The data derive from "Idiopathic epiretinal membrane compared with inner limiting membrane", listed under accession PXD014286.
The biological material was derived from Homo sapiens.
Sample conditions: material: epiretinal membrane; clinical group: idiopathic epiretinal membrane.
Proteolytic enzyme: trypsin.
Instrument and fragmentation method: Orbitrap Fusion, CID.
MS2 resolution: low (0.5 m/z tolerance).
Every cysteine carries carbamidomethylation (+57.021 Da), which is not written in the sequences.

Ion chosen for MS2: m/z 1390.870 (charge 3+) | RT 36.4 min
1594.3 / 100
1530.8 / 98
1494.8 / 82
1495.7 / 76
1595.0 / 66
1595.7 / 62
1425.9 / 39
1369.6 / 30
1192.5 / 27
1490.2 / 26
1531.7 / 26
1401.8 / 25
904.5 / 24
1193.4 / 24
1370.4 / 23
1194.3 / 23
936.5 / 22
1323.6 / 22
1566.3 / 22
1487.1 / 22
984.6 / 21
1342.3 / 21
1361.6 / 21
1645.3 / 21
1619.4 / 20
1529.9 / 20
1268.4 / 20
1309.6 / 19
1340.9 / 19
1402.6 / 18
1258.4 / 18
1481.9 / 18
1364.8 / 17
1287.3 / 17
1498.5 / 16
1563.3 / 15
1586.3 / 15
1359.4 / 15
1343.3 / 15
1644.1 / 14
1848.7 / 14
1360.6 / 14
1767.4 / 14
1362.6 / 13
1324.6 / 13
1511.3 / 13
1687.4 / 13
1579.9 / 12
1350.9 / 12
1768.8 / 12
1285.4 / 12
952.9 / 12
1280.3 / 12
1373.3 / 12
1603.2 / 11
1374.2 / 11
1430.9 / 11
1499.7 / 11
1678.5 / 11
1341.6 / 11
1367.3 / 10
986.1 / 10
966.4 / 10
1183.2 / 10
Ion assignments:
y9	1192.5
y19(2+)	1258.4
y21(2+)	1373.3
y22(2+)	1401.8
y23(2+)	1494.8
y26(2+)	1594.3
y27(2+)	1644.1
y28(2+)	1687.4
y29(2+)	1767.4
b12	1369.6
b25(2+)	1490.2
b27(2+)	1603.2
y7 or b8-18	966.4
y15(2+) or b8	984.6
y9 M+1	1193.4
Peptide matches: {"MDACCCSVGAAWGTEECEECPM(ox)RNTPEYEELCPR": 0.90}
Share of listed intensity explained: 29%
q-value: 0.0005
Source protein: Fibrillin-1 (FBN1, P35555)
Location: 977-1010
Species: Homo sapiens
Neutral mass: 4169.588 Da
Order not shown by the fragments: M1-C5, G9-A11, T14-E15, E16-T25, P26-E27, Y28-R34